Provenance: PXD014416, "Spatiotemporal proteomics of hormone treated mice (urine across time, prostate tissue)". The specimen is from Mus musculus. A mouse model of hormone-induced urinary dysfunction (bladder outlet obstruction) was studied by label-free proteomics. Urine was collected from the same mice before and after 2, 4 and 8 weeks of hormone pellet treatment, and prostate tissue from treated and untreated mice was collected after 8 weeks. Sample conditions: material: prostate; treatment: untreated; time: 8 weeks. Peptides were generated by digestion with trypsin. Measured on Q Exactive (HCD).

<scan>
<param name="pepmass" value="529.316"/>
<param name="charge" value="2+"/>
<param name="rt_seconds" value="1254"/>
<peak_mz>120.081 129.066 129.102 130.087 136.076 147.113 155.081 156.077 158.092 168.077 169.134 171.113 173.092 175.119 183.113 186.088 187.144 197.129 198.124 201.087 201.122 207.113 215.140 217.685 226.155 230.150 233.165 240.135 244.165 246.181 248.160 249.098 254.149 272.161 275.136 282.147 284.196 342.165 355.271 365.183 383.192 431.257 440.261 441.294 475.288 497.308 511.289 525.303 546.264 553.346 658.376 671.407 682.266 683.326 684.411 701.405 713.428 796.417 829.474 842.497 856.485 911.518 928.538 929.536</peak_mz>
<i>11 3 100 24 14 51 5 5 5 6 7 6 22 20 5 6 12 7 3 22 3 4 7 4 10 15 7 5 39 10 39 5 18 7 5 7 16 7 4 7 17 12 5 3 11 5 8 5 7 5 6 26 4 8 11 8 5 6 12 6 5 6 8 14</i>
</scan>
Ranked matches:
- KSAILEATPK (confidence 0.99)
Mods: none | Elemental formula: C47H84N12O15 | Calculated mass: 1056.6179 Da | Intensity explained: 37% | Bonds covered: 5 of 9 | Source protein: Ribosome-binding protein 1 (Rrbp1, Q99PL5) | Residues: 166-175
Fragment annotation: 129.102 is y1-H2O | 130.087 is y1-NH3 | 147.113 is y1 | 198.124 is b2-H2O | 226.155 is y2-H2O | 244.165 is y2 | 254.149 is int(SAI-H2O) | 272.161 is int(SAI) | 658.376 is y6 | 842.497 is y8 | 911.518 is b9 | 929.536 is y9